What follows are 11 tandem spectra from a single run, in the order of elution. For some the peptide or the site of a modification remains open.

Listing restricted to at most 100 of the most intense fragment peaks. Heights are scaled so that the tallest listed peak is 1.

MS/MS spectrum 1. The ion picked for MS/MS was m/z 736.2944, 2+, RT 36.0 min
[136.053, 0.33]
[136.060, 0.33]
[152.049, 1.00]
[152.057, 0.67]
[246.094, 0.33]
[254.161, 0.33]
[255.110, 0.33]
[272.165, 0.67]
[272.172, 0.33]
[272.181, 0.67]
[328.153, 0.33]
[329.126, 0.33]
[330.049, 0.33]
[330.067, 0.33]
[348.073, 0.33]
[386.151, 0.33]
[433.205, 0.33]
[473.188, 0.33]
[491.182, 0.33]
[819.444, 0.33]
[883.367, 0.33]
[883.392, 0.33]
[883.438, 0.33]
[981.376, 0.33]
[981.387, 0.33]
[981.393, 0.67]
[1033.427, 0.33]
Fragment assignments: 246.094 -> b(3), 254.161 -> y(2)-H2O, 272.172 -> y(2), 386.151 -> b(5)-H2O, 473.188 -> b(6)-H2O, 491.182 -> b(6), 883.392 -> y(9)-H3PO4, 981.387 -> y(9), 1033.427 -> b(12)
Call: MGGSASPGGPM(ox)SS(ph)PR (confidence 70%) or MGGSAS(ph)PGGPM(ox)SSPR (confidence 10%) or MGGSASPGGPM(ox)S(ph)SPR (confidence 10%)
Neutral mass: 1470.574 Da

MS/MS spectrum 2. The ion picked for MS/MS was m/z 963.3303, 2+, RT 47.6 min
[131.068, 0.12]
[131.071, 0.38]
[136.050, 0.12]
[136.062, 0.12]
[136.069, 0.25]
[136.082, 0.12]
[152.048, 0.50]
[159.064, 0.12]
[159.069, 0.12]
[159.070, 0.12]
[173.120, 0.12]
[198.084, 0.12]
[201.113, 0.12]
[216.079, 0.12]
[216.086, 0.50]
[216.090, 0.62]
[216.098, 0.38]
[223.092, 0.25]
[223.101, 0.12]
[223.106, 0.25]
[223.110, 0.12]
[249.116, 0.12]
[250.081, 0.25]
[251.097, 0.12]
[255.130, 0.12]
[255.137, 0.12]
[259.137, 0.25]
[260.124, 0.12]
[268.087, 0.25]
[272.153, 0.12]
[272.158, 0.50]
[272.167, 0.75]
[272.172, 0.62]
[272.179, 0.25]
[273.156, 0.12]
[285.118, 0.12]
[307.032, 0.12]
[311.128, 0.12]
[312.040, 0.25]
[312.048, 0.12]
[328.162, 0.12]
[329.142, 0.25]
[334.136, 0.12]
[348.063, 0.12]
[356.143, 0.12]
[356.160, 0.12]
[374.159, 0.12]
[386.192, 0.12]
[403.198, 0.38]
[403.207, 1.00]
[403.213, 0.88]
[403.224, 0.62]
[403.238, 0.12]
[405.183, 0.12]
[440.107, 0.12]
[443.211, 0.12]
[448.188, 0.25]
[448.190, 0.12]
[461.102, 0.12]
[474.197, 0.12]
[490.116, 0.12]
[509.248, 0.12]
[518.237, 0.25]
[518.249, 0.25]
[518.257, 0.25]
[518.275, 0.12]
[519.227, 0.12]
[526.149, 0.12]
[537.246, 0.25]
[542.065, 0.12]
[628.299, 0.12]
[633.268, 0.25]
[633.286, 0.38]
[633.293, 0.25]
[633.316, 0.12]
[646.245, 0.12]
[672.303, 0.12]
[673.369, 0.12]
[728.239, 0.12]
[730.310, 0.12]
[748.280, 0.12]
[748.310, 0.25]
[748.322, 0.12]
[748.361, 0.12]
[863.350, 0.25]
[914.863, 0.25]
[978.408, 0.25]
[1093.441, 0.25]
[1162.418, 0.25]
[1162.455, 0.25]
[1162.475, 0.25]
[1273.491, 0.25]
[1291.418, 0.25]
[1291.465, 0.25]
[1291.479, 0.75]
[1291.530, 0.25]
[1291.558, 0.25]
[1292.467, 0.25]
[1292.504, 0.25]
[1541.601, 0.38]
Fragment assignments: 198.084 -> b(3)-H2O, 216.098 -> b(3), 272.172 -> y(2), 356.160 -> b(5)-H2O, 386.192 -> y(3)-NH3, 403.213 -> y(3), 518.237 -> y(4), 519.227 -> b(6)-H2O, 633.268 -> y(5), 748.280 -> y(6), 1291.418 -> y(11)-H3PO4
Call: SAGASYES(ph)DDDDDDMPR (confidence 65%) or SAGAS(ph)YESDDDDDDMPR (confidence 15%) or SAGASY(ph)ESDDDDDDMPR (confidence 15%)
Source protein: DnaJ-like protein (CHLRE_17g701500v5, A0A2K3CNY6)
Residues: 425-441
Neutral mass: 1924.646 Da

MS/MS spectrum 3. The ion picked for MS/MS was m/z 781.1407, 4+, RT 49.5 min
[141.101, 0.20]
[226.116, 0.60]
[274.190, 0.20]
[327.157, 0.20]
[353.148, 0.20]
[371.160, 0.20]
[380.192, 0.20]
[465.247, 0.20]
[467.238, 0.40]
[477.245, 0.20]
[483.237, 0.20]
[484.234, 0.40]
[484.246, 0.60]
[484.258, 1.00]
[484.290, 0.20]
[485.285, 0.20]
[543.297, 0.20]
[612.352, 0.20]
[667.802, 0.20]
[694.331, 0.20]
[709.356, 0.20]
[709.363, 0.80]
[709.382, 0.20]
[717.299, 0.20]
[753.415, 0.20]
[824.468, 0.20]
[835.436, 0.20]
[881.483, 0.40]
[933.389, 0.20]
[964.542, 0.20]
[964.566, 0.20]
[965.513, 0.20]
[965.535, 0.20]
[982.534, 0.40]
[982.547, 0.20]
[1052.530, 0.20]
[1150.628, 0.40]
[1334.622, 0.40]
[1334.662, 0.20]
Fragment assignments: 371.160 -> internal PGSE, 380.192 -> internal PQPG, 484.246 -> y(4), 484.290 -> b(5), 667.802 -> y(13)-H3PO4 2+, 709.363 -> y(6), 753.415 -> b(8), 824.468 -> b(9), 881.483 -> b(10), 933.389 -> y(8), 965.513 -> b(11)-NH3, 982.534 -> b(11), 1150.628 -> b(13), 1334.622 -> y(13)-H3PO4
Call: KGQVATPAAGTPAVGGTPQPGSEEGS(ph)PQPPDR (confidence 90%)
Monoisotopic mass: 3120.4513 Da
Matched intensity: 41%
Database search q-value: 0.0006
Source protein: Chromatin-remodelling complex ATPase ISWI2 (CHLRE_12g508150v5, Q4JLR9)
Residues: 1049-1080
Neutral mass: 3120.534 Da
Residues whose order the peaks leave open: K1-A5, T6-A8, P12-A13, V14-E24, G25-S26, P27-Q28, P29-R32

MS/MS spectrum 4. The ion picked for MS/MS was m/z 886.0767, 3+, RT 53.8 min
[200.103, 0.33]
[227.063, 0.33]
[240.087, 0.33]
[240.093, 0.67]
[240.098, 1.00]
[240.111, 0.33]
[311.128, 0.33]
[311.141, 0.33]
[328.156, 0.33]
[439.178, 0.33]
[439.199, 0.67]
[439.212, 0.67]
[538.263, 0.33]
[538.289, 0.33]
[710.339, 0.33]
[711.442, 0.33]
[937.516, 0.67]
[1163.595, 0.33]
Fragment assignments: 200.103 -> internal QA, 240.098 -> b(2), 311.141 -> b(3), 439.199 -> b(4), 538.263 -> b(5), 710.339 -> b(7), 937.516 -> y(8), 1163.595 -> y(10)
Call: (pyro)-QQAQVTAAEDTAS(ph)EPEPEPKPVDR (confidence 60%) or (pyro)-QQAQVTAAEDT(ph)ASEPEPEPKPVDR (confidence 20%) or (pyro)-QQAQVT(ph)AAEDTASEPEPEPKPVDR (confidence 10%)
Source protein: Phosphatidate cytidylyltransferase (CHLRE_03g186200v5, A0A2K3DY25)
Residues: 5-28
Neutral mass: 2655.208 Da

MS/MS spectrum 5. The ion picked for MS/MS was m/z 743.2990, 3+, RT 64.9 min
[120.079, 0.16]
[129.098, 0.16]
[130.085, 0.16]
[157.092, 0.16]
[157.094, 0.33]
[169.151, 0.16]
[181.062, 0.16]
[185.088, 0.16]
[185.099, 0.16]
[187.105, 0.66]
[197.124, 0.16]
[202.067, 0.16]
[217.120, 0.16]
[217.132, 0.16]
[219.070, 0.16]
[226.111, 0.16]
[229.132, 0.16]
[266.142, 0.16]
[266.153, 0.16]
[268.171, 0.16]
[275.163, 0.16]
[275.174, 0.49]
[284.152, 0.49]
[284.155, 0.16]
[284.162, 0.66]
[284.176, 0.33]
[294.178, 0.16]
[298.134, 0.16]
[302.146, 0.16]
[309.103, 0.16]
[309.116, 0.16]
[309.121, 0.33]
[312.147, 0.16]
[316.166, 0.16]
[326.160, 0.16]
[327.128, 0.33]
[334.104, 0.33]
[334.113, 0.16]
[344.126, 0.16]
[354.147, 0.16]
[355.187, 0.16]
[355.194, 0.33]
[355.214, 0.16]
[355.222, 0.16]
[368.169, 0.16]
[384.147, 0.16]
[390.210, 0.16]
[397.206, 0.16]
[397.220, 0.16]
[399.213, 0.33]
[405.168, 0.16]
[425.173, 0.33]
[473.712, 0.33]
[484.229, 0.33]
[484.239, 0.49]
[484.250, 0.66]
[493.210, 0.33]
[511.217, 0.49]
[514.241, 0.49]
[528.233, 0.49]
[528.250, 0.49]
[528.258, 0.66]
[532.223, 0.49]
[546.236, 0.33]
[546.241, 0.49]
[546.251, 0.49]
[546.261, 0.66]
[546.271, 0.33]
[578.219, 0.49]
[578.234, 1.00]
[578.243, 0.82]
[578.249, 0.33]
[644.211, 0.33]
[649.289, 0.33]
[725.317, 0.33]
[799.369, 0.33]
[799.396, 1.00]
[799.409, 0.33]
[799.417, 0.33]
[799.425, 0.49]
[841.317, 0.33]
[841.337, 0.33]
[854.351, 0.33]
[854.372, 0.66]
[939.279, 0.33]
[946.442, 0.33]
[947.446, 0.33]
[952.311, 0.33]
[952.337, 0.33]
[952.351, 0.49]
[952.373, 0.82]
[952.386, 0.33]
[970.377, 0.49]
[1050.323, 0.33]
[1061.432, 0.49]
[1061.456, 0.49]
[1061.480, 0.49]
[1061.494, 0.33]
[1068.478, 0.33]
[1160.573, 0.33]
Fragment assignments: 120.079 -> imm F, 130.085 -> y(1)-NH3, 157.094 -> a(2), 266.153 -> b(3)-H2O, 275.174 -> y(3), 284.162 -> b(3), 355.194 -> b(4), 484.239 -> b(5), 546.251 -> y(6)-H3PO4, 799.396 -> b(8), 841.317 -> y(8)-H3PO4, 939.279 -> y(8), 946.442 -> b(9), 947.446 -> b(9) M+1, 1050.323 -> y(9)-H2O, 1061.456 -> b(10)
Call: SPVAEPFAM(ox)DVES(ph)QSS(ph)DGAK (confidence 55%) or SPVAEPFAM(ox)DVES(ph)QS(ph)SDGAK (confidence 35%)
Source protein: GPR1/FUN34/yaaH family protein (CHLRE_17g700750v5, A8IQG4)
Residues: 2-21
Neutral mass: 2226.875 Da

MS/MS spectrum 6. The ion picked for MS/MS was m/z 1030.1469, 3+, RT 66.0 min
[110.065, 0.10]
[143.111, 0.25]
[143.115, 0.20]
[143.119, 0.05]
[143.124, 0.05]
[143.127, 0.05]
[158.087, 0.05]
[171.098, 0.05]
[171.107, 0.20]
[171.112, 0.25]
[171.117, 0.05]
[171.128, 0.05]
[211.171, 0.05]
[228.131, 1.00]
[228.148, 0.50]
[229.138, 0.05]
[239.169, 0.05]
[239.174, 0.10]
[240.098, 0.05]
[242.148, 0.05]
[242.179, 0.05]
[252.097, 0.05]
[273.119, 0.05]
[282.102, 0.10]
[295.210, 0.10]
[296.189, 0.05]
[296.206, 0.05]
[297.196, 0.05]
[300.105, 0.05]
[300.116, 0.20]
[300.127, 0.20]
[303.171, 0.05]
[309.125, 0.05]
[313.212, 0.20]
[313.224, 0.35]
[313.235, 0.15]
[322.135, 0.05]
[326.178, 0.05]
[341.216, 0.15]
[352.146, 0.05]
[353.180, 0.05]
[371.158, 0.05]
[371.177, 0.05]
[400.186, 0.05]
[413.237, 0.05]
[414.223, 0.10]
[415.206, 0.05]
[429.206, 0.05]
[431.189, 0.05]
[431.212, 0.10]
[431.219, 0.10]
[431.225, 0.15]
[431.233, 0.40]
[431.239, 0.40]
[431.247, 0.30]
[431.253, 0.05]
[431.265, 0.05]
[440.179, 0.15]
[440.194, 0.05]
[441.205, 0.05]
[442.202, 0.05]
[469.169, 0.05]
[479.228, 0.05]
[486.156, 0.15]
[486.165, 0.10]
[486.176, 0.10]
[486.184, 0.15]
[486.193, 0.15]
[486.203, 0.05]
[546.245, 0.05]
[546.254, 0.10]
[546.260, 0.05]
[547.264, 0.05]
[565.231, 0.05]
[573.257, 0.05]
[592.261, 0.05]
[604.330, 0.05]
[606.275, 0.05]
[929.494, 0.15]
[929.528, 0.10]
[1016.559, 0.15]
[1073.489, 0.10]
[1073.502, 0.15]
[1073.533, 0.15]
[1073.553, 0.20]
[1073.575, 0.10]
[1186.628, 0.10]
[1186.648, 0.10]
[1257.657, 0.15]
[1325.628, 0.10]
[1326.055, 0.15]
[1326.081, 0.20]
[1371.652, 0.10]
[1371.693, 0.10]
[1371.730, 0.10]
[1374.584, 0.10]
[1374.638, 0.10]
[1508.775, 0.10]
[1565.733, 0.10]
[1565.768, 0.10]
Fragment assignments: 143.119 -> a(2), 171.112 -> b(2), 228.131 -> b(3), 242.148 -> internal ALG, 273.119 -> internal SGQ, 300.116 -> internal PSD, 313.224 -> a(4), 341.216 -> b(4), 371.158 -> internal PSDA, 431.239 -> y(4), 486.184 -> internal PSDAD, 546.260 -> y(5), 929.494 -> y(9), 1073.533 -> y(11), 1186.628 -> y(12), 1257.657 -> y(13), 1326.055 -> y(26) 2+, 1371.693 -> y(14), 1374.584 -> y(27) 2+, 1508.775 -> y(15), 1565.768 -> y(16)
Call: AVGLPSDADMGNS(ph)EVGHNALGSGQVVDQGAR (confidence 70%) or AVGLPS(ph)DADMGNSEVGHNALGSGQVVDQGAR (confidence 20%)
Neutral mass: 3087.419 Da

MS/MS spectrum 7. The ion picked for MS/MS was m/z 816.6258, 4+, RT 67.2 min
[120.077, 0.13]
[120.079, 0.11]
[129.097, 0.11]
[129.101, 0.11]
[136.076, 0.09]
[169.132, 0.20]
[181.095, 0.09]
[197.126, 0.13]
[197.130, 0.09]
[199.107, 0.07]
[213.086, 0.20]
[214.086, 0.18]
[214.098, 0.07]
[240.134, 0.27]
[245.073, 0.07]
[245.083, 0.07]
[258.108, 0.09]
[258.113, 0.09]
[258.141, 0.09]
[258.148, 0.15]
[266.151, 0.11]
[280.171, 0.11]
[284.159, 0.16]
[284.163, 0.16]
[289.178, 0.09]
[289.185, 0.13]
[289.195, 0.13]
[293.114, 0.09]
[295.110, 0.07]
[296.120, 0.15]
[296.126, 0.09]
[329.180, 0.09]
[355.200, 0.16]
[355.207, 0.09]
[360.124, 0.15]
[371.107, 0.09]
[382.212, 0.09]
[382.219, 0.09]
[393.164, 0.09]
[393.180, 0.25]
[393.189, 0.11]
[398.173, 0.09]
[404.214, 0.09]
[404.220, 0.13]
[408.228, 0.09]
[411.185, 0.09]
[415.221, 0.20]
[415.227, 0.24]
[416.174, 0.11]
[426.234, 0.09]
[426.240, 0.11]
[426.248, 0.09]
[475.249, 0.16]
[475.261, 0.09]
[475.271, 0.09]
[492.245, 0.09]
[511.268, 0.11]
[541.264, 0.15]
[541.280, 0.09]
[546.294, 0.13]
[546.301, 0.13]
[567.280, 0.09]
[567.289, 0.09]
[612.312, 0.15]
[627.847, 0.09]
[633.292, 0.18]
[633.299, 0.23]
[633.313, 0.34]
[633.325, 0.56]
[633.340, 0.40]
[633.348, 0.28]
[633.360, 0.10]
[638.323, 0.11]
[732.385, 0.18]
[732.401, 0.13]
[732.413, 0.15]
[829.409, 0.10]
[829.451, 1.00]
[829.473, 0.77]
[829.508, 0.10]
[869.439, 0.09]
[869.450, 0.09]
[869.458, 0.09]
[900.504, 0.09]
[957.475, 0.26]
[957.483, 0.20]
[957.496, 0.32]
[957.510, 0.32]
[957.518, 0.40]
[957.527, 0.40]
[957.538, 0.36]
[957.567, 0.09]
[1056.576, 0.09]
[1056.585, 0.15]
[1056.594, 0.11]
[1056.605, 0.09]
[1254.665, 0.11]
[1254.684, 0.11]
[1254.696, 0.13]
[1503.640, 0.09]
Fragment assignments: 120.079 -> imm F, 129.101 -> y(1)-H2O, 136.076 -> imm Y, 240.134 -> b(3)-H2O, 258.108 -> internal AAD, 258.148 -> b(3), 266.151 -> internal PVS-H2O, 284.159 -> internal PVS, 289.185 -> y(3), 329.180 -> b(4), 355.200 -> internal PTVG, 360.124 -> internal M(ox)PD, 382.212 -> b(5)-H2O, 404.214 -> y(4), 411.185 -> internal PDPT, 415.227 -> y(9) 2+, 426.234 -> internal PTVGA, 475.249 -> y(5), 541.264 -> internal PVSAAD, 546.294 -> y(6), 567.280 -> internal PDPTVG, 627.847 -> y(14) 2+, 633.325 -> y(7), 732.385 -> y(8), 829.451 -> y(9), 869.439 -> b(9)-H2O, 957.496 -> y(11), 1056.576 -> y(12), 1254.665 -> y(14), 1503.640 -> y(28) 2+
Call: GTVAAEKTEY(ph)EDEFM(ox)PDPTVGAPVSAADAAK (confidence 50%) or GTVAAEKT(ph)EYEDEFM(ox)PDPTVGAPVSAADAAK (confidence 35%)
Source protein: Uncharacterized protein (CHLRE_06g300550v5, A0A2K3DQY7)
Residues: 99-129
Neutral mass: 3262.474 Da

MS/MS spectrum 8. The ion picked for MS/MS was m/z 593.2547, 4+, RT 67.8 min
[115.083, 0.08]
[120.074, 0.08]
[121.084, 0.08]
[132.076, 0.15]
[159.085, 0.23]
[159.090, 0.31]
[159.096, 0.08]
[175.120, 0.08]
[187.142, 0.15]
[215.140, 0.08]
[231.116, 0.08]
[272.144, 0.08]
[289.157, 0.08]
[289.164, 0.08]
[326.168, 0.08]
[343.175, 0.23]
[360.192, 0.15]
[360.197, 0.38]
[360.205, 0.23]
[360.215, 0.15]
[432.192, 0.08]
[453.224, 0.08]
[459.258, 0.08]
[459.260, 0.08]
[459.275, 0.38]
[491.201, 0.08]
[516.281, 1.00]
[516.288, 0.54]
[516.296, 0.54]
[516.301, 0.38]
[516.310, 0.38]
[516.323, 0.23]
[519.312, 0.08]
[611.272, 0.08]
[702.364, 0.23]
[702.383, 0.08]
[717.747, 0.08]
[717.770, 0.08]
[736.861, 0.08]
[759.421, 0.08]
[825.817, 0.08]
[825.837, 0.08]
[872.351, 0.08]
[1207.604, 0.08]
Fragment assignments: 159.090 -> imm W, 175.120 -> y(1), 187.142 -> a(2), 215.140 -> b(2), 289.164 -> y(2), 343.175 -> y(3)-NH3, 360.197 -> y(3), 459.260 -> y(4), 516.288 -> y(5), 519.312 -> b(5)-H2O, 702.364 -> y(6), 717.747 -> b(12) 2+
Call: LTGKHETS(ph)S(ph)MSDFSWGVANR (confidence 15%) or LTGKHETSS(ph)MS(ph)DFSWGVANR (confidence 10%) or LTGKHETS(ph)SMS(ph)DFSWGVANR (confidence 10%) or LTGKHET(ph)SS(ph)MSDFSWGVANR (confidence 10%)
Neutral mass: 2368.990 Da

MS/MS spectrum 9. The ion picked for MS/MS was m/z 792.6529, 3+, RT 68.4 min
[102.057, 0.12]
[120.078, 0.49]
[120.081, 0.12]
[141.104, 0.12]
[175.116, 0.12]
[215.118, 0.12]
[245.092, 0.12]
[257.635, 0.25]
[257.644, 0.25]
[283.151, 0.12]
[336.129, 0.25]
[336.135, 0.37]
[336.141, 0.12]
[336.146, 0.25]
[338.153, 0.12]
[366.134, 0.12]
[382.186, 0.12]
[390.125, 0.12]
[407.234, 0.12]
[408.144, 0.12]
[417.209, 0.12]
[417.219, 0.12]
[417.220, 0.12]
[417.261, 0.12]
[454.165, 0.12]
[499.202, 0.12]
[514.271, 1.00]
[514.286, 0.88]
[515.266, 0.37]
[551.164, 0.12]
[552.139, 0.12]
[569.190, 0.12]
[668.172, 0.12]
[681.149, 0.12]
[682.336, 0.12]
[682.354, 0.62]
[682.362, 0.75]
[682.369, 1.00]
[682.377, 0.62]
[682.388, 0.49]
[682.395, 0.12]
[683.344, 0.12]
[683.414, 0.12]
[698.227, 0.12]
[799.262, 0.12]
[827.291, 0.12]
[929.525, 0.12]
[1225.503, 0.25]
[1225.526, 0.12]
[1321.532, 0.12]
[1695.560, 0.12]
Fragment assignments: 120.081 -> imm F, 175.116 -> y(1), 215.118 -> y(2)-NH3, 257.644 -> y(6) 2+, 336.135 -> b(3), 417.220 -> y(5), 514.271 -> y(6), 682.362 -> y(8)
Call: GMFVYGDPGDS(ph)DDEEPAPGAGGR (confidence 35%) or GMFVY(ph)GDPGDSDDEEPAPGAGGR (confidence 20%)
Neutral mass: 2374.937 Da

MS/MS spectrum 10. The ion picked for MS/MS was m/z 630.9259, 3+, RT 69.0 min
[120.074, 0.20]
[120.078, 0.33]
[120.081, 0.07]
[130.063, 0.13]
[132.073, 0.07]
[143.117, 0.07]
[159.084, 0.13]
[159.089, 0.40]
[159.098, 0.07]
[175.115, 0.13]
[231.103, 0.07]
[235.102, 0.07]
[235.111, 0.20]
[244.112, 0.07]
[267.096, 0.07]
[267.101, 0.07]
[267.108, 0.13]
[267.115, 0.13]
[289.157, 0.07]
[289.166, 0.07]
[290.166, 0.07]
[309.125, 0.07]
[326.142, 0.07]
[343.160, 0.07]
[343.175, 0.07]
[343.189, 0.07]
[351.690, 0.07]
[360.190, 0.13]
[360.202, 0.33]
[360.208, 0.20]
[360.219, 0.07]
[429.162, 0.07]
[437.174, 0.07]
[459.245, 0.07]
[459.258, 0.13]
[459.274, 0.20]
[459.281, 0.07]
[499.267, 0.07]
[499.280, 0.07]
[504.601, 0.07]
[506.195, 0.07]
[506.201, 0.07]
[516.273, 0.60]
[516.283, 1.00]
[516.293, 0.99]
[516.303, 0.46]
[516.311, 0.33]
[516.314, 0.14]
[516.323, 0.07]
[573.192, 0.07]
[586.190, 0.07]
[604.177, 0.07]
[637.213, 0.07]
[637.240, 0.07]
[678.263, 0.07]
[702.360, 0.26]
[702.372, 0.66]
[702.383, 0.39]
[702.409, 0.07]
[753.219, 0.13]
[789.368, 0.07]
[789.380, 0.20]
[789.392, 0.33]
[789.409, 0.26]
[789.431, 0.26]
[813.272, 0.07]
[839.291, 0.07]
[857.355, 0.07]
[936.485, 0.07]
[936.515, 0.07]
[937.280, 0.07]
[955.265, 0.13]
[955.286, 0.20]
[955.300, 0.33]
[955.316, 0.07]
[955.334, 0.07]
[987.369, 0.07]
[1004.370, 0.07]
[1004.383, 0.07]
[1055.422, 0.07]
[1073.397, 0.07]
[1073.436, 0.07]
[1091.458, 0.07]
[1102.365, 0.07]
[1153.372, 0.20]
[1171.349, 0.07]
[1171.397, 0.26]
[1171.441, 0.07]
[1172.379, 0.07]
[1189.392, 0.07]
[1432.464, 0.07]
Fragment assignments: 120.081 -> imm F, 159.089 -> imm W, 267.108 -> b(2), 289.166 -> y(2), 343.175 -> y(3)-NH3, 351.690 -> y(6) 2+, 360.202 -> y(3), 429.162 -> b(8)-H3PO4 2+, 437.174 -> b(4)-H3PO4, 459.274 -> y(4), 499.267 -> y(5)-NH3, 516.293 -> y(5), 586.190 -> b(10)-H2O 2+, 604.177 -> b(5)-H2O, 702.372 -> y(6), 753.219 -> b(6), 789.392 -> y(7), 936.485 -> y(8), 937.280 -> b(8)-H2O, 955.286 -> b(8), 1004.383 -> b(9)-H3PO4, 1102.365 -> b(9), 1171.397 -> b(10)-H2O, 1189.392 -> b(10), 1432.464 -> b(12)
Call: HET(ph)SSMSDFSWGVANR (confidence 45%) or HETSS(ph)MSDFSWGVANR (confidence 25%) or HETS(ph)SMSDFSWGVANR (confidence 25%)
Neutral mass: 1889.756 Da

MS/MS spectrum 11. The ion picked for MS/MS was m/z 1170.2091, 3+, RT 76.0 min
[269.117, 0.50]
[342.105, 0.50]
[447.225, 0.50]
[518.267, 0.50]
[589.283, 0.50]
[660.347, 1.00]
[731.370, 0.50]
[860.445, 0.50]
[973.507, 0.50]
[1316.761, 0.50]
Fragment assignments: 447.225 -> y(4), 518.267 -> y(5), 660.347 -> y(7), 731.370 -> y(8), 973.507 -> y(10)
Call: EAPPT(ph)PERPLAALSYASSDDEEELEAAAASGQR (confidence 40%) or EAPPTPERPLAALS(ph)YASSDDEEELEAAAASGQR (confidence 5%) or EAPPTPERPLAALSYAS(ph)SDDEEELEAAAASGQR (confidence 5%)
Neutral mass: 3507.605 Da

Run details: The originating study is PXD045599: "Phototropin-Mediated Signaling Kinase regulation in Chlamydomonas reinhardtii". Species sampled: Chlamydomonas reinhardtii. Phosphoproteomics of Chlamydomonas reinhardtii wild type and phototropin mutant cells to find kinases in the phototropin signaling pathway. Cells were dark acclimated and then exposed to blue light. Proteins were digested with trypsin. What were the spectra measured on? TripleTOF 5600.